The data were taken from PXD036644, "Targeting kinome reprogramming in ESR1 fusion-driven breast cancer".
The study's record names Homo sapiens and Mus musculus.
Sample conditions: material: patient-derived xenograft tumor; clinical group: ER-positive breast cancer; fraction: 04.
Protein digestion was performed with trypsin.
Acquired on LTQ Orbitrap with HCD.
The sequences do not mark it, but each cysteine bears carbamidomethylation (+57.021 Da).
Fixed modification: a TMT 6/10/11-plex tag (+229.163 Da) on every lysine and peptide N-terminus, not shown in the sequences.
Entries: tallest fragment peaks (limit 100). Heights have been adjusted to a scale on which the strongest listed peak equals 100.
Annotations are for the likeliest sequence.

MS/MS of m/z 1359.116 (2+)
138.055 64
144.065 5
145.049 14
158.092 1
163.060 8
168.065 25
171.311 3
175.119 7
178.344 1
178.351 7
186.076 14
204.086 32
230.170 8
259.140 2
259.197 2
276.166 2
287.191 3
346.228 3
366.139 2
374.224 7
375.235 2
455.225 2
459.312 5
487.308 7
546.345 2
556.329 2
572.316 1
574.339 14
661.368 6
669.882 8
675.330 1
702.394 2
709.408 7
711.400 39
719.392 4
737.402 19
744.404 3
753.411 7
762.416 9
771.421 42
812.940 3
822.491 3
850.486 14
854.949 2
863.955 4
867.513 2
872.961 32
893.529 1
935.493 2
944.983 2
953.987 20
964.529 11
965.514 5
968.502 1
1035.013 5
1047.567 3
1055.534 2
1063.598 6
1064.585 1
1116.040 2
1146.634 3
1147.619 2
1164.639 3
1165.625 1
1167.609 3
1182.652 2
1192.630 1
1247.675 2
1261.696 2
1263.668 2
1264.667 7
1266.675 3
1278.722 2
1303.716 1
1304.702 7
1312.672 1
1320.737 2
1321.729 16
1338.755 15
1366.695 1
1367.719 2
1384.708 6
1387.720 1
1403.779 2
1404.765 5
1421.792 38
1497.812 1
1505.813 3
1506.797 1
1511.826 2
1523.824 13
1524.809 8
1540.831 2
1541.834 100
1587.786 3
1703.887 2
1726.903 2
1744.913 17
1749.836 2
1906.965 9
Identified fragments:
m/z 175.12: y1
m/z 276.17: y2
m/z 375.24: y3
m/z 287.19: b1
m/z 374.22: b2
m/z 487.31: b3
m/z 574.34: b4
m/z 737.40: b5
m/z 850.49: b6
m/z 964.53: b7
m/z 1063.60: b8
m/z 1164.64: b9
m/z 158.09: y1-NH3
m/z 259.14: y2-NH3
m/z 556.33: b4-H2O
m/z 719.39: b5-H2O
m/z 1146.63: b9-H2O
m/z 1147.62: b9-NH3
m/z 259.20: a1
m/z 346.23: a2
m/z 459.31: a3
m/z 546.35: a4
m/z 709.41: a5
m/z 822.49: a6
m/z 138.06: oxonium HexNAc fragment
m/z 144.07: oxonium HexNAc fragment
m/z 168.07: oxonium HexNAc-2H2O
m/z 186.08: oxonium HexNAc-H2O
m/z 204.09: oxonium HexNAc
m/z 366.14: oxonium HexHexNAc
m/z 669.88: Y0++
m/z 771.42: Y1++
m/z 872.96: Y2++
m/z 953.99: Y3++
m/z 1035.01: Y4++
m/z 1116.04: Y5++
m/z 1338.76: Y0
m/z 1541.83: Y1
m/z 1744.91: Y2
m/z 1906.97: Y3
m/z 230.17: cleaved tag
Proposed sequence: GSLSYLN(HexNAc2Hex6)VTR (90%)
Mods: an N-glycan of composition HexNAc2Hex6 on N7
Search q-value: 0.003
Protein's organism: Homo sapiens
Observed mass: 2716.217 Da